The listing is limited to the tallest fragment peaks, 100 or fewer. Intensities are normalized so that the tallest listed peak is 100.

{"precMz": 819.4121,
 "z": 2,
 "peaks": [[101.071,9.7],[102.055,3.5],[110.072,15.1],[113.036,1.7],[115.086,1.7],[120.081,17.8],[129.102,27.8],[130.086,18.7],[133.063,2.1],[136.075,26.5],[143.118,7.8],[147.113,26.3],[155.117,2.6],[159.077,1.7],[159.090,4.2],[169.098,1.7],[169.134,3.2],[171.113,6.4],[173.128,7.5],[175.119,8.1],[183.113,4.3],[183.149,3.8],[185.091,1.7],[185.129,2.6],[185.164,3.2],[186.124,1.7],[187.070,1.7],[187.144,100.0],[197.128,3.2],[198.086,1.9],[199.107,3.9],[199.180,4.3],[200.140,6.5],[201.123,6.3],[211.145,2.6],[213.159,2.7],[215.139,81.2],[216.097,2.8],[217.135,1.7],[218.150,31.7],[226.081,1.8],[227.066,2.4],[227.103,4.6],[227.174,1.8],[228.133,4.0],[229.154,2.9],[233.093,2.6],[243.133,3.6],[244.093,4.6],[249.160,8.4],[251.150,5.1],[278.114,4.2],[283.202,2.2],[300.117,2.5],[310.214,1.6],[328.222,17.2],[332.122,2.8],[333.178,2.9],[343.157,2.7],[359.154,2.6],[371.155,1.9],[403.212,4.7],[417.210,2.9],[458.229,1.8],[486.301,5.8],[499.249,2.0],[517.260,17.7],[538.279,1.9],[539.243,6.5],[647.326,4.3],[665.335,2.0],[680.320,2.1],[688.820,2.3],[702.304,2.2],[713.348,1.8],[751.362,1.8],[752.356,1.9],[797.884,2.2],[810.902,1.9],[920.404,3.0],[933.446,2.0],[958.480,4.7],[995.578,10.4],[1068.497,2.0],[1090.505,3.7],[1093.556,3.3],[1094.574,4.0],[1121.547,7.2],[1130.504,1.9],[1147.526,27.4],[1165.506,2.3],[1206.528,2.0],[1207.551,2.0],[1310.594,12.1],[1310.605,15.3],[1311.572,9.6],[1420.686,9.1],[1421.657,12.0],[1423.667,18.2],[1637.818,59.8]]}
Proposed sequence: TLLYGGLFAYPADSK, carrying a sodium ion in place of a proton (+21.982 Da) at an undetermined site
Conf.: fairly confident
Also possible: none found
Source protein: Fructose-1,6-bisphosphatase (DASC09_026100, A0AAV5QLR1)
Peak labels:
F immonium: 120.08
y1-18: 129.10
y1-17: 130.09
Y immonium: 136.08
internal GL-28: 143.12
y1: 147.11
internal PA: 169.10
internal GL: 171.11
a2: 187.14
b2-18: 197.13
internal LL-28: 199.18
b2: 215.14
internal LL: 227.17
internal GGL: 228.13
internal YGG: 278.11
b3-18: 310.21
b3: 328.22
y3: 371.16
y9^2+: 517.26
y5: 539.24
y6: 702.30
parent-17^2+: 810.90
y8: 920.40
y10: 1090.51
y11-17: 1130.50
y11: 1147.53
y12: 1310.61
y13: 1423.67
parent: 1637.82

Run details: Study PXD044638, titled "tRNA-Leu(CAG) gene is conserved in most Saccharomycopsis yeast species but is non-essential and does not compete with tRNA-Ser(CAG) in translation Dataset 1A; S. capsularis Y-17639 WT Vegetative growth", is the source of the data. Sample from Saccharomycopsis capsularis. Cells scraped from plates, lysed and digested with LysC/trypsin using Preomics iST kit, with or without iST column fractionation; C18 nanoLC (60 or 180 min gradient) on Q Exactive, data-dependent top-12 HCD. The sample: strain: NRRL Y-17639; genotype: wild type; material: cells; medium: YPD agar; time: vegetative growth, 3 days. Protein digestion was performed with trypsin. MS used: Q Exactive. Note that fragments of known charge are reported as if singly charged.